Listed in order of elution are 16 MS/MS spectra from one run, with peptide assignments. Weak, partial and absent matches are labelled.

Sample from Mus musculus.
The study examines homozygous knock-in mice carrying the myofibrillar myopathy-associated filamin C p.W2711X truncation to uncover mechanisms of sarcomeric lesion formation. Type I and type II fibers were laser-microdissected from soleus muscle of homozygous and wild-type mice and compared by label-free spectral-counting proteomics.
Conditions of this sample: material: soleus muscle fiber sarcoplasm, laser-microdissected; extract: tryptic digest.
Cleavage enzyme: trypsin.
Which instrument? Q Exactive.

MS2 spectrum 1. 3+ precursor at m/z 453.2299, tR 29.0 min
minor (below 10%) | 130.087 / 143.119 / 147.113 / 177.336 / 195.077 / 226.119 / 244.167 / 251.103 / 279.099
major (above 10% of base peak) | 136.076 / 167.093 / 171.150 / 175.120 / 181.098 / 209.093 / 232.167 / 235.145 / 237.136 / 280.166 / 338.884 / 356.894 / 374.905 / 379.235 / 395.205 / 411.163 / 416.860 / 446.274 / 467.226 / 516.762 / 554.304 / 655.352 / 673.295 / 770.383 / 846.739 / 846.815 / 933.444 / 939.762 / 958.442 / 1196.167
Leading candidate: EPVVYDTH(+57.02)VNK (70%)
Peaks accounted for: 147.113 y1, 554.304 y4, 655.352 y5, 770.383 y6, 933.444 y7, 467.226 y7^2, 516.762 y8^2, 130.087 y1-NH3, 209.093 b2-H2O, 251.103 internal-YD-CO, 279.099 internal-YD, 395.205 internal-TH(+57.02)V, 411.163 internal-DTH(+57.02), 136.076 immonium Y

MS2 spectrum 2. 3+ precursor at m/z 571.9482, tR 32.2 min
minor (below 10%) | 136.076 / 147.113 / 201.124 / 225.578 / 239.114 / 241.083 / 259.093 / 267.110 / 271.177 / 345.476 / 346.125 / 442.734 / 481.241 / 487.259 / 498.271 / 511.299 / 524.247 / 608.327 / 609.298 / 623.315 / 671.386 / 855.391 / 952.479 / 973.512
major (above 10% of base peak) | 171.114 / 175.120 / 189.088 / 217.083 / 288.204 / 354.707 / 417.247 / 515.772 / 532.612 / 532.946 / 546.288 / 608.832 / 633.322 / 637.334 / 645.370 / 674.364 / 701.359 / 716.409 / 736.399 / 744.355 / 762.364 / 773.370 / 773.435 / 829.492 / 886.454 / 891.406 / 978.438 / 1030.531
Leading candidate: ITHEK(+27.99)VSEESEELR (90%)
Calculated monoisotopic mass: 1712.8217 Da | Intensity explained: 56%
Peaks accounted for: 175.120 y1, 288.204 y2, 417.247 y3, 546.288 y4, 633.322 y5, 762.364 y6, 891.406 y7, 978.438 y8, 481.241 b4, 637.334 b5, 736.399 b6, 952.479 b8, 271.177 y2-NH3, 744.355 y6-H2O, 189.088 internal-SE-CO, 217.083 internal-SE, 239.114 internal-TH, 241.083 internal-EE-H2O, 259.093 internal-EE, 267.110 internal-HE, 346.125 internal-SEE, 524.247 internal-THEK(+27.99)

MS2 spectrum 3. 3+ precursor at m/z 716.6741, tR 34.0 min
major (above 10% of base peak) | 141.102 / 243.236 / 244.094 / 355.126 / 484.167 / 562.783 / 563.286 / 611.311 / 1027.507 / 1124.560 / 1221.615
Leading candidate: EENEVSAPAPPPEEPNK(+57.02)EK (10%) or EENEVSAPAPPPEE(+57.02)PNKEK (10%) or EENEVSAPAPPPE(+57.02)EPNKEK (10%) or EENEVSAPAPPPEEPNKE(+57.02)K (10%)
Peaks accounted for (top candidate): 1027.507 y8, 1124.560 y9, 562.783 y9^2, 1221.615 y10, 611.311 y10^2, 355.126 b3-H2O, 484.167 b4-H2O, 244.094 internal-EN

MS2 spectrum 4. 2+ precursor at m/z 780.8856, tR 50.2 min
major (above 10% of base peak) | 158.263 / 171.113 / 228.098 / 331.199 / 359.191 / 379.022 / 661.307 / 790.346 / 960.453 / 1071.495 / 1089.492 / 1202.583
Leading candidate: STGLIEGLEYEH(+57.02)R (30%) or STGLIEGLEYE(+57.02)HR (5%)
Peaks accounted for (top candidate): 661.307 y4, 790.346 y5, 960.453 y7, 1089.492 y8, 1202.583 y9, 359.191 b4, 1071.495 y8-H2O, 228.098 b3-H2O, 331.199 a4, 171.113 internal-GL

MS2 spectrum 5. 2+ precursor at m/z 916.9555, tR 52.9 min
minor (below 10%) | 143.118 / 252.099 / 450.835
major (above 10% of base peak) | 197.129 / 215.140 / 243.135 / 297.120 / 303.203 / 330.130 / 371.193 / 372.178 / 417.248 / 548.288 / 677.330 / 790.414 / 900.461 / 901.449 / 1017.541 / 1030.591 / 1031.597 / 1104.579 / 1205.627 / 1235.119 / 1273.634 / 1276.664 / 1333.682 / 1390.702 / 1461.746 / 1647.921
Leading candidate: LEEAGGATSVQIEMNK(+27.99)K (90%)
Calculated monoisotopic mass: 1831.8986 Da | Intensity explained: 84%
Peaks accounted for: 303.203 y2, 417.248 y3, 548.288 y4, 677.330 y5, 790.414 y6, 1017.541 y8, 1104.579 y9, 1205.627 y10, 1276.664 y11, 1333.682 y12, 1390.702 y13, 1461.746 y14, 243.135 b2, 372.178 b3, 900.461 y7-H2O, 901.449 y7-NH3, 215.140 a2, 330.130 internal-EEA, 371.193 internal-QIE

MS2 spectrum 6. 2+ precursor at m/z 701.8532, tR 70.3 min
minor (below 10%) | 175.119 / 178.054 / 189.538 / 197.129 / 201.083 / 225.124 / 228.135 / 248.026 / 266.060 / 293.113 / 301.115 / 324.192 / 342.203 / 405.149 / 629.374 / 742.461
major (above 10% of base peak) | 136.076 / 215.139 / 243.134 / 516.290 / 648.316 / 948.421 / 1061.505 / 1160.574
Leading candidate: ELVIGNEYYFR (99%)
Calculated monoisotopic mass: 1401.6929 Da | Intensity explained: 84% | Termini: one end was not made by the enzyme
Peaks accounted for: 175.119 y1, 648.316 y4, 948.421 y7, 1061.505 y8, 1160.574 y9, 243.134 b2, 342.203 b3, 225.124 b2-H2O, 324.192 b3-H2O, 215.139 a2, 293.113 internal-EY, 301.115 internal-GNE, 136.076 immonium Y

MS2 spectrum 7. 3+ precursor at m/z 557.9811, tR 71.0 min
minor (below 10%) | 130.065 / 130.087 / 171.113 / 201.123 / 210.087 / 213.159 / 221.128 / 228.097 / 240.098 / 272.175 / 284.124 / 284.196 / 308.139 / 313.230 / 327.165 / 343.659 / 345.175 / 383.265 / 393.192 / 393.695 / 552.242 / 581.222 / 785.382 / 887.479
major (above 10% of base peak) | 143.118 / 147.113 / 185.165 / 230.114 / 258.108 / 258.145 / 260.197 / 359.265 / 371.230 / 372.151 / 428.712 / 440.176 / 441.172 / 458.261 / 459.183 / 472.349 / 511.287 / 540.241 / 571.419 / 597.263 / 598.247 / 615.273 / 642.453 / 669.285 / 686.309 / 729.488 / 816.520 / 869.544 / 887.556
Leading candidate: (+57.02)-AENSVGAVASSAVLVIK (70%)
Peaks accounted for: 147.113 y1, 260.197 y2, 359.265 y3, 472.349 y4, 571.419 y5, 642.453 y6, 729.488 y7, 816.520 y8, 887.556 y9, 258.108 b2, 372.151 b3, 459.183 b4, 615.273 b6, 686.309 b7, 785.382 b8, 130.087 y1-NH3, 869.544 y9-H2O, 240.098 b2-H2O, 441.172 b4-H2O, 540.241 b5-H2O, 597.263 b6-H2O, 598.247 b6-NH3, 669.285 b7-NH3, 230.114 a2, 143.118 internal-AV-CO, 171.113 internal-AV, 185.165 internal-VL-CO, 213.159 internal-VL, 258.145 internal-VAS, 284.196 internal-AVL, 345.175 internal-VASS, 371.230 internal-SAVL, 383.265 internal-AVLV

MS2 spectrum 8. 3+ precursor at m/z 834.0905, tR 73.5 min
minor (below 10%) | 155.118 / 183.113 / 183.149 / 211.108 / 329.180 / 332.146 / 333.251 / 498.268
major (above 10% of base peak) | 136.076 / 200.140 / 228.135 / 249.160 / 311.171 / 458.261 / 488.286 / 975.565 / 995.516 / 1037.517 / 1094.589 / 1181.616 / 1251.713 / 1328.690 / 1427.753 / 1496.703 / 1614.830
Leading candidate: NLTVTETQDAVFSVELTH(+57.02)PDVK (30%) or NLTVTETQDAVFSVE(+57.02)LTHPDVK (5%)
Peaks accounted for (top candidate): 458.261 y4, 995.516 y8, 1094.589 y9, 1181.616 y10, 1328.690 y11, 1427.753 y12, 228.135 b2, 329.180 b3, 211.108 b2-NH3, 311.171 b3-H2O, 200.140 a2, 332.146 internal-TET

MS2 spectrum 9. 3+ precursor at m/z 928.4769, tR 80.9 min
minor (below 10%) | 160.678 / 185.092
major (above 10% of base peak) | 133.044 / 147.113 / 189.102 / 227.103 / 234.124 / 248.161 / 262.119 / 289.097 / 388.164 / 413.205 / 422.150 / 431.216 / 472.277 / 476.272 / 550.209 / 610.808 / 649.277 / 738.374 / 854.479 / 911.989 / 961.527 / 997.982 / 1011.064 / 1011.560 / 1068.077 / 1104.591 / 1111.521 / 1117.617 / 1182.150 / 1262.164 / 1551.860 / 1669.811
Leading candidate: (+57.02)-GFC(+57.02)QVNVVDRPGPPVGPVIFDEVTK (70%)
Peaks accounted for: 147.113 y1, 248.161 y2, 476.272 y4, 738.374 y6, 1104.591 y10, 1551.860 y15, 854.479 y16^2, 911.989 y17^2, 961.527 y18^2, 1011.064 y19^2, 1068.077 y20^2, 1117.617 y21^2, 262.119 b2, 422.150 b3, 550.209 b4, 649.277 b5, 234.124 a2, 289.097 internal-C(+57.02)Q, 388.164 internal-C(+57.02)QV, 133.044 immonium C(cam)

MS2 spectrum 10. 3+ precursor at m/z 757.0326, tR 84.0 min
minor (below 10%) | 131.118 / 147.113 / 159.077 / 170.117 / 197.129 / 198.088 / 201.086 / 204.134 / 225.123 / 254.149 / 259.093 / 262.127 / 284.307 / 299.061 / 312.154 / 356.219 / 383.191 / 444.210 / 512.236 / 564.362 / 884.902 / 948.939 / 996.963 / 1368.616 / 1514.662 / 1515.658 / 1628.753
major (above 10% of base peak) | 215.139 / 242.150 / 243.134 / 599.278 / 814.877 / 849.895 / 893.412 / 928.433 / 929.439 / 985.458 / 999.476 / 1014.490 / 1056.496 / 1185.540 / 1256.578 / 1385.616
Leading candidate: LELQSALEEAEASLE(+57.02)HEEGK (45%) or LELQSALEEAE(+57.02)ASLEHEEGK (20%)
Peaks accounted for (top candidate): 147.113 y1, 204.134 y2, 599.278 y5, 985.458 y8, 1056.496 y9, 1185.540 y10, 1256.578 y11, 1385.616 y12, 1514.662 y13, 849.895 y15^2, 893.412 y16^2, 243.134 b2, 356.219 b3, 444.210 y4-H2O, 884.902 y16-NH3^2, 225.123 b2-H2O, 215.139 a2, 159.077 internal-SA, 201.086 internal-EA, 242.150 internal-LQ, 259.093 internal-EE, 1515.658 y13 13C

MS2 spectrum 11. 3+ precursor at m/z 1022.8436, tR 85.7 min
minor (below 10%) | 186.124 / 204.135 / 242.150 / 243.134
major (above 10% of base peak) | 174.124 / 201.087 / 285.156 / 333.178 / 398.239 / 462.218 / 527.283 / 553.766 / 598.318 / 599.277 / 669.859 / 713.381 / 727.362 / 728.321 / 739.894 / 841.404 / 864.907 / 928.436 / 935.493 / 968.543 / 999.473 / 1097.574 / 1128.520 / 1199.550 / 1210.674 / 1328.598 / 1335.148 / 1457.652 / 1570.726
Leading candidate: K(+27.99)QLEAEKLELQSALEEAEASLEHEEGK (60%) or (+27.99)-KQLEAEKLELQSALEEAEASLEHEEGK (30%)
Peaks accounted for (top candidate): 204.135 y2, 333.178 y3, 462.218 y4, 599.277 y5, 728.321 y6, 841.404 y7, 928.436 y8, 999.473 y9, 1128.520 y10, 1199.550 y11, 1328.598 y12, 1457.652 y13, 1570.726 y14, 864.907 y16^2, 1335.148 y24^2, 285.156 b2, 398.239 b3, 527.283 b4, 598.318 b5, 727.362 b6, 968.543 b8, 1097.574 b9, 1210.674 b10, 669.859 b11^2, 713.381 b12^2, 186.124 y2-H2O, 739.894 b13-H2O^2, 201.087 internal-EA, 242.150 internal-QL, 243.134 internal-LE

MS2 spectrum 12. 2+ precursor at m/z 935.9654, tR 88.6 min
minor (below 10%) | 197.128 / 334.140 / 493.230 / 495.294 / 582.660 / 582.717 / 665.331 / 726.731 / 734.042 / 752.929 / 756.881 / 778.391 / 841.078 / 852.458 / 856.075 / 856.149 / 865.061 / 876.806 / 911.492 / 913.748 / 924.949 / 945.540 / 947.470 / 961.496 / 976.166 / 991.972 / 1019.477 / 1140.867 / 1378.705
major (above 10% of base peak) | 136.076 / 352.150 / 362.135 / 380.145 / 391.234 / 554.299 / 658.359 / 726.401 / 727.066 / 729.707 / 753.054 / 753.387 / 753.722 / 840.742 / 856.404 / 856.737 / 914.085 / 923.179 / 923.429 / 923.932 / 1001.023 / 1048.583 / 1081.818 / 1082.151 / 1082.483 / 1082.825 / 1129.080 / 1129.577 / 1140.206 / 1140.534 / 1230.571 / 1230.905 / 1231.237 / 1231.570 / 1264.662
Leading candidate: (+27.99)-STYLNSEPVVAQYPFK (80%)
Peaks accounted for: 391.234 y3, 554.299 y4, 753.387 y6, 852.458 y7, 1048.583 y9, 1264.662 y11, 1378.705 y12, 380.145 b3, 493.230 b4, 1019.477 b9, 665.331 y5-NH3, 362.135 b3-H2O, 352.150 a3, 495.294 internal-PVVAQ, 658.359 internal-PVVAQY, 136.076 immonium Y

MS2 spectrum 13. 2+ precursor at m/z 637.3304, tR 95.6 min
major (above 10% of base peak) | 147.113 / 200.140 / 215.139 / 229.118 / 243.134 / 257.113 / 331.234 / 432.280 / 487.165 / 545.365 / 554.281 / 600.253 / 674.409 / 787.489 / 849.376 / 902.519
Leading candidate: (+27.99)-DIDDLELTLAK (90%)
Calculated monoisotopic mass: 1272.6449 Da | Intensity explained: 89%
Peaks accounted for: 147.113 y1, 331.234 y3, 432.280 y4, 545.365 y5, 674.409 y6, 787.489 y7, 902.519 y8, 257.113 b2, 487.165 b4, 600.253 b5, 200.140 y2-H2O, 229.118 a2, 215.139 internal-LT, 243.134 internal-LE

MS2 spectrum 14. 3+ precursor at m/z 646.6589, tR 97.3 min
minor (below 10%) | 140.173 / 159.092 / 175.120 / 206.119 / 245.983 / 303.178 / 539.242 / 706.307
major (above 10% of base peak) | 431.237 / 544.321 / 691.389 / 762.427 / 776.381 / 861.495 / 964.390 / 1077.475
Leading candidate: (+57.02)-DEKEFEELVAFIQQR (55%) or DEK(+57.02)EFEELVAFIQQR (5%)
Peaks accounted for (top candidate): 175.120 y1, 303.178 y2, 431.237 y3, 544.321 y4, 691.389 y5, 762.427 y6, 861.495 y7, 706.307 b5, 964.390 b7, 1077.475 b8, 539.242 b8^2

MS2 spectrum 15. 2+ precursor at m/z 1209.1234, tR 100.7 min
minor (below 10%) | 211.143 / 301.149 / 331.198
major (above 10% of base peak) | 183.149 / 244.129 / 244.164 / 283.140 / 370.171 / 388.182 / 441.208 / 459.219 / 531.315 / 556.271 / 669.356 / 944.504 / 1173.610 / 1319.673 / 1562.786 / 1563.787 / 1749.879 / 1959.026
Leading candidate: (+57.02)-VSGSAPISVGWFLDGNEIISSPK (75%)
Peaks accounted for: 244.164 y2, 331.198 y3, 531.315 y5, 944.504 y9, 1319.673 y12, 1562.786 y14, 1959.026 y18, 244.129 b2, 301.149 b3, 388.182 b4, 459.219 b5, 556.271 b6, 669.356 b7, 283.140 b3-H2O, 370.171 b4-H2O, 441.208 b5-H2O, 183.149 internal-PI-CO, 211.143 internal-PI, 1563.787 y14 13C

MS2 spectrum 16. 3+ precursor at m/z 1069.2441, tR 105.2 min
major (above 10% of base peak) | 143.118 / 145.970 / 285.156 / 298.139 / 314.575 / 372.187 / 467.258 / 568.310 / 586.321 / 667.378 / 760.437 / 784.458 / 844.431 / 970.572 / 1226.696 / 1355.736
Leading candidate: (+57.02)-LNSLTVVAGEPAELQASIEGAQPISVQWLK (40%)
Peaks accounted for: 760.437 y6, 970.572 y8, 1226.696 y11, 1355.736 y12, 285.156 b2, 372.187 b3, 586.321 b5, 784.458 b7, 467.258 b4-H2O, 568.310 b5-H2O, 667.378 b6-H2O, 143.118 a1, 298.139 internal-EPA